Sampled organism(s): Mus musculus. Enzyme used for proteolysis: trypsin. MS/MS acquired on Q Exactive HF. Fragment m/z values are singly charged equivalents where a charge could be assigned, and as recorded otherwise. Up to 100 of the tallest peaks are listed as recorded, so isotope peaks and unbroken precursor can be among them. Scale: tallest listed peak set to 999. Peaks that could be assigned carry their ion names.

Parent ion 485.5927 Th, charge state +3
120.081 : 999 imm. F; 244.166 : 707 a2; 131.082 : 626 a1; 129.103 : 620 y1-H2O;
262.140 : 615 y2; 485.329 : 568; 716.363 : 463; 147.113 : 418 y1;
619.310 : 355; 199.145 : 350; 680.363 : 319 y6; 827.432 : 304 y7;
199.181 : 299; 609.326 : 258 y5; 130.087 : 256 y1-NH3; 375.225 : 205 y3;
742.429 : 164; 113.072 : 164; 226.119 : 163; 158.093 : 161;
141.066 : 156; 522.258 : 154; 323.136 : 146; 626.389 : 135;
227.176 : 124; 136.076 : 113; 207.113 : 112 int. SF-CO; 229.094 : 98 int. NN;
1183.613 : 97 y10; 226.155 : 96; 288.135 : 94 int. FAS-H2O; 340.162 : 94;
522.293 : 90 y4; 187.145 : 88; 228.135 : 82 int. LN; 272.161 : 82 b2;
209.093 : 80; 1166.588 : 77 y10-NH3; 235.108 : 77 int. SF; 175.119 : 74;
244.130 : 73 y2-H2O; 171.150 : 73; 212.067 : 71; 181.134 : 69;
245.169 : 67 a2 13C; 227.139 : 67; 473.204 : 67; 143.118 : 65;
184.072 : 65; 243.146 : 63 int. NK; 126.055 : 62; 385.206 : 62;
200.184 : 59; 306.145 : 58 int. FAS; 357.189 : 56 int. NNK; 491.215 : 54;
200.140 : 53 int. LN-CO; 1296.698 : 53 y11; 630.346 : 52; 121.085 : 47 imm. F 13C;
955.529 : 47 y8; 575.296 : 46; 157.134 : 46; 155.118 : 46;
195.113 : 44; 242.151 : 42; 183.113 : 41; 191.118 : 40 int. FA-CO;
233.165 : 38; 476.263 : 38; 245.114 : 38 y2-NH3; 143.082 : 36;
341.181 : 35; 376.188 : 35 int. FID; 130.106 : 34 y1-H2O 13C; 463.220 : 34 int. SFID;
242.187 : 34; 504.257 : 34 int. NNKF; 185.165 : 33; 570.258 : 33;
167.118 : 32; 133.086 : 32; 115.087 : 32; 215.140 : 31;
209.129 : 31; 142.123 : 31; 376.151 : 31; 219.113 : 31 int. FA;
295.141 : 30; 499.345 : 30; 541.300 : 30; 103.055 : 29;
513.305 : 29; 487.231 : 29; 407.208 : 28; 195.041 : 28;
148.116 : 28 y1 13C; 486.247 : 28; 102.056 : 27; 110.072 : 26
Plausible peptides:
- [Carbamidomethyl]-TLNNKFASFIDK: good, 85%
Precursor error: -0.2 ppm
Explained intensity: 55%
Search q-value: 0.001
Order not fixed by the main ion series: none